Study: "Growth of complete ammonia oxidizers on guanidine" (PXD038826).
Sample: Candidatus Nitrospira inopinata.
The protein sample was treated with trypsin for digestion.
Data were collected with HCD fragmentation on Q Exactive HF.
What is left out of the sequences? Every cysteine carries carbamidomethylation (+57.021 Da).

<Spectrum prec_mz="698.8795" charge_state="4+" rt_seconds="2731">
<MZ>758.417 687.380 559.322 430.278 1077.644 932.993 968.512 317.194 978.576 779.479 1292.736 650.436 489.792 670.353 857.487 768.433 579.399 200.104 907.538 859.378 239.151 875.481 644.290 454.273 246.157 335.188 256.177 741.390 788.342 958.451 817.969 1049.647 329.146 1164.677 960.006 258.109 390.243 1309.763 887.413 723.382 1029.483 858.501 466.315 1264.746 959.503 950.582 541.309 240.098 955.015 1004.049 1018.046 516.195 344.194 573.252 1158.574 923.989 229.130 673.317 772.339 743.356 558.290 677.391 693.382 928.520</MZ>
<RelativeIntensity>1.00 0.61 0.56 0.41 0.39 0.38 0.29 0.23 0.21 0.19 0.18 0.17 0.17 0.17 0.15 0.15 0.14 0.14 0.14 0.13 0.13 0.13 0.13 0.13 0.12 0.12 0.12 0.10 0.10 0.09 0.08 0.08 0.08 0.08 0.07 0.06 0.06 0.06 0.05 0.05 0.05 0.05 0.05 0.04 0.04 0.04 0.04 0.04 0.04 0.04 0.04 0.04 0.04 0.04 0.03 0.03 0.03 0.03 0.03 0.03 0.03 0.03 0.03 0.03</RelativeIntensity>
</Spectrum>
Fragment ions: int. QA 200.104 | y2-NH3 229.130 | b2-NH3 239.151 | int. EQ-H2O 240.098 | y2 246.157 | b2 256.177 | int. EQ 258.109 | y3 317.194 | int. AEQ 329.146 | y6-H2O^2 335.188 | y6^2 344.194 | b7^2 390.243 | y4 430.278 | b8^2 454.273 | b4 466.315 | b9^2 489.792 | y5-H2O 541.309 | y5 559.322 | b5 579.399 | b6 650.436 | y6-NH3 670.353 | y6 687.380 | y7-NH3 741.390 | y7 758.417 | b14^2 768.433 | b7 779.479 | b15^2 817.969 | y8 857.487 | b16^2 875.481 | b8 907.538 | b17-H2O^2 923.989 | y9 928.520 | b17^2 932.993 | a9 950.582 | b18-H2O^2 959.503 | b18-NH3^2 960.006 | b18^2 968.512 | b9 978.576 | b19^2 1018.046 | a10 1049.647 | b10 1077.644 | y11 1158.574 | b11 1164.677 | a12 1264.746 | b12 1292.736
Peptide call: VRPLLAEQAVSQKDVDDAVAQELAAR, probability 99%
Mods: none
Molecular formula: C119H202N36O41
Error: +2.2 ppm
Matched intensity: 88%
Bond coverage: 21 of 25
Organism: Candidatus Nitrospira
Order taken from the database: V1-R2, P3-L4, K13-D14, A25-R26